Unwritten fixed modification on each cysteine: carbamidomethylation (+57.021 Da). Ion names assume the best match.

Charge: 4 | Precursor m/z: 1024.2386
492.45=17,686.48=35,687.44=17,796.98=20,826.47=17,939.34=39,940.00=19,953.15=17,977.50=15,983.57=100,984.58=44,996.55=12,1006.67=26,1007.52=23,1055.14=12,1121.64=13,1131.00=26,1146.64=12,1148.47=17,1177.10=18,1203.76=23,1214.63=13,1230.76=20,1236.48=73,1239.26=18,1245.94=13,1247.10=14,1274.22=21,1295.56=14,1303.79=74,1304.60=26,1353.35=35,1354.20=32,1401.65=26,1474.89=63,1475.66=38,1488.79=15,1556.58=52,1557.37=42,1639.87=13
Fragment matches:
983.57  y9
1303.79  b24++
1474.89  b27++
1556.58  b28++
984.58  y9 13C
1353.35  b25++
686.48  y6
1203.76  b22++
1239.26  b23++
492.45  y9++
687.44  y6 13C
1488.79  y13
1146.64  y10
Possible peptides:
#1 LAGILEPNDGTCHLN[Deamidated]GEGYYTEAEVQDYPSIGQIIQK: 70%
#2 LAGILEPN[Deamidated]DGTCHLNGEGYYTEAEVQDYPSIGQIIQK: 10%
#3 none of these: 20%
Neutral mass: 4092.925 Da

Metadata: The biological material was derived from Magallana gigas. The sample: material: gill mitochondria; extract: phosphoprotein-enriched mitochondrial proteins. Digested with trypsin. Which fragmentation method? CID. Fragments were measured at unit resolution, so match them within 0.5 m/z.